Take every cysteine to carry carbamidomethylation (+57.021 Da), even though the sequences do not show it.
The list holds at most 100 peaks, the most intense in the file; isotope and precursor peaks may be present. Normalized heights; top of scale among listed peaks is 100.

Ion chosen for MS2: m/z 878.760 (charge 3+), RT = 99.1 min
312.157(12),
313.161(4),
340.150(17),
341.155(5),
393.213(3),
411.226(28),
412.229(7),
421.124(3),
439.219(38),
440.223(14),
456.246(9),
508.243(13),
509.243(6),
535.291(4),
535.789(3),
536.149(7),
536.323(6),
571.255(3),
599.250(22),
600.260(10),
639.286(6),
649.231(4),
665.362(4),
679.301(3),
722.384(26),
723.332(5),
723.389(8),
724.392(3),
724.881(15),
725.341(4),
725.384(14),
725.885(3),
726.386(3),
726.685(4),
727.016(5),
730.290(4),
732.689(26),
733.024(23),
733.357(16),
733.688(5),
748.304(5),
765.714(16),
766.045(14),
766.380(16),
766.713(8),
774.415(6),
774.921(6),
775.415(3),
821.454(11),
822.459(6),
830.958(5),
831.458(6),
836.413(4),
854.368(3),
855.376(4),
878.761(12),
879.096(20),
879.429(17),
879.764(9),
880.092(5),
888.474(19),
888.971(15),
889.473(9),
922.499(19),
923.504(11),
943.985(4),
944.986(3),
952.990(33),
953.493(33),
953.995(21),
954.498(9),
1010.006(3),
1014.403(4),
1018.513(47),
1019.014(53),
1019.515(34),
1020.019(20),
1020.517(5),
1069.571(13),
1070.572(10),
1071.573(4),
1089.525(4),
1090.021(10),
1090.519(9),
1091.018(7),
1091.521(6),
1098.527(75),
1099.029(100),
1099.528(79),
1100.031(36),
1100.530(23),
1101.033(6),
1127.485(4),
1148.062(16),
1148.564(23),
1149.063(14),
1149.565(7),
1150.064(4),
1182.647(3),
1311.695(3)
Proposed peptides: {"(pyro)-QDIICMEDLVHEVFTVGENFKK": "fairly high"}
PTMs: cyclisation to pyroglutamate on the N-terminus | Formula: C117H180N28O37S2 | Calculated mass: 2633.2506 Da | Intensity explained: 27% | Residues whose order the peaks leave open: Q1-I3, I4-V13, N19-K22
Marked peaks:
411.226	y(7)(2+)
722.384	y(6)
1148.564	y(19)(2+) isotope
879.096	p(3+) isotope
922.499	y(8)
879.429	p(3+) 2nd isotope
340.150	b(3)
765.714	y(19)(3+)
1148.062	y(19)(2+)
766.380	y(19)(3+) 2nd isotope
1149.063	y(19)(2+) 2nd isotope
766.045	y(19)(3+) isotope
1069.571	y(9)
878.761	p(3+)
312.157	a(3)
821.454	y(7)
923.504	y(8) isotope
1070.572	y(9) isotope
879.764	p(3+) 3rd isotope
723.389	y(6) isotope
766.713	y(19)(3+) 3rd isotope
1149.565	y(19)(2+) 3rd isotope
536.149	int CMED
822.459	y(7) isotope
536.323	y(4)
341.155	b(3) isotope
665.362	y(5)
1071.573	y(9) 2nd isotope
535.291	y(9)(2+)
313.161	a(3) isotope
535.789	y(9)(2+) isotope
421.124	int CME
724.392	y(6) 2nd isotope

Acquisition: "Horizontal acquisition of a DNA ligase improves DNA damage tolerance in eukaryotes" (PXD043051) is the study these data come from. The origin of the sample is Adineta vaga. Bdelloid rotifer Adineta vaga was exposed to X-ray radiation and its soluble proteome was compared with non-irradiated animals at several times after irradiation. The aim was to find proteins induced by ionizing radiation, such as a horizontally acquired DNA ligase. The sample: material: whole animal soluble protein extract. The digest was prepared with trypsin. Tandem mass spectra were obtained on timsTOF Pro.